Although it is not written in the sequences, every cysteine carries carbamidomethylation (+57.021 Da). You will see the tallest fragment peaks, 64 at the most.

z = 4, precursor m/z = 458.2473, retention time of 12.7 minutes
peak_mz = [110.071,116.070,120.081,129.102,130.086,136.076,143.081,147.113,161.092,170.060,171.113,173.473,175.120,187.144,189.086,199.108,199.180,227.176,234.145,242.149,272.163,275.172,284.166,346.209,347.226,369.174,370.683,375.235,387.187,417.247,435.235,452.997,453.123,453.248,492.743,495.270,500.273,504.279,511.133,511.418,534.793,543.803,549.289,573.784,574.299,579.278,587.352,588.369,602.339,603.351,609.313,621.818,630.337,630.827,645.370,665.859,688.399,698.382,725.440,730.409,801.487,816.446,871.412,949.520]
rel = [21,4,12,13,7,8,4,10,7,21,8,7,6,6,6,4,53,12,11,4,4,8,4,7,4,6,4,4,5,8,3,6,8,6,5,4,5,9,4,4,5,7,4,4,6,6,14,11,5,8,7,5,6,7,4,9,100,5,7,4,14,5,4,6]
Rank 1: PTSTIIMHSHHLQISK [0.99]
Mods: none
Elemental formula: C80H132N24O23S
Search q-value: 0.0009
Neutral mass: 1828.960 Da
Fragment annotation:
110.071 → imm H
129.102 → y1-18
130.086 → y1-17
147.113 → y1
171.113 → a2
199.108 → b2
234.145 → y2
347.226 → y3
369.174 → b4-18
387.187 → b4
500.273 → b5
534.793 → y9-18^2
543.803 → y9^2
588.369 → y5
609.313 → y10^2
621.818 → b11^2
665.859 → y11^2
725.440 → y6
816.446 → y14^2
949.520 → y8

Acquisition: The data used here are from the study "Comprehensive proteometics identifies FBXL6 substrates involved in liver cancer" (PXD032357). Sample from Mus musculus. Sample details: material: liver tissue; health: normal tissue. Enzyme: trypsin. The fragmentation method was HCD, and the measurements were made on Orbitrap Fusion.